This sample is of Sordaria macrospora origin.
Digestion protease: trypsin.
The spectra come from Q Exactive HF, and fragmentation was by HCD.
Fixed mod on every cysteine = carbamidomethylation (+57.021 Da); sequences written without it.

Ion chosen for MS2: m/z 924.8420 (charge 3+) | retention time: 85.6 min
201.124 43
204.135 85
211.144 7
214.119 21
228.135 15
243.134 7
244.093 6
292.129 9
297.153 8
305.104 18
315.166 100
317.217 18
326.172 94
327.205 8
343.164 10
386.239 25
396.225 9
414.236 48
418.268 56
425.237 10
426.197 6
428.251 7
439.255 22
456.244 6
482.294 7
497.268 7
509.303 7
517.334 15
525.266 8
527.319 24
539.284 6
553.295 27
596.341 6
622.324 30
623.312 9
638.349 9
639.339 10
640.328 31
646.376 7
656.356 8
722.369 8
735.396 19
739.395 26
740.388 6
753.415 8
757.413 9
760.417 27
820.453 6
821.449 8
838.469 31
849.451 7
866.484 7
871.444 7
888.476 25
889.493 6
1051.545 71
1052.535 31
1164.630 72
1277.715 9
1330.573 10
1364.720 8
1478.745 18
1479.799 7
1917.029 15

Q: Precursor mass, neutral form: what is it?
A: The m/z less the proton mass (1.00728), all multiplied by 3, is 2771.504 Da.

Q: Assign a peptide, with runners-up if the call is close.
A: SLNVLETVPIDLNSILYQNEVTIGK 99%

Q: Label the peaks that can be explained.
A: 315.166 -> b3 | 326.172 -> internal PID | 204.135 -> y2 | 1164.630 -> y10 | 1051.545 -> y9 | 418.268 -> y4 | 414.236 -> b4 | 201.124 -> b2 | 640.328 -> internal PIDLNS | 838.469 -> b8-H2O | 760.417 -> y7 | 553.295 -> internal PIDLN | 739.395 -> b7-H2O | 888.476 -> y8 | 386.239 -> a4 | 527.319 -> b5 | 439.255 -> internal PIDL | 214.119 -> internal NV | 317.217 -> y3 | 228.135 -> internal LN | 517.334 -> y5 | 1917.029 -> y17 | 639.339 -> b6-NH3 | 425.237 -> internal VPID | 343.164 -> internal DLN | 638.349 -> b6-H2O | 396.225 -> b4-H2O | 757.413 -> b7 | 1277.715 -> y11 | 292.129 -> internal YQ | 656.356 -> b6 | 1364.720 -> y12 | 327.205 -> internal LNV | 297.153 -> b3-H2O | 211.144 -> internal PI | 509.303 -> b5-H2O | 428.251 -> internal LNSI | 243.134 -> internal LE | 871.444 -> y8-NH3 | 646.376 -> y6 | 244.093 -> internal NE | 740.388 -> b7-NH3 | 456.244 -> internal NVLE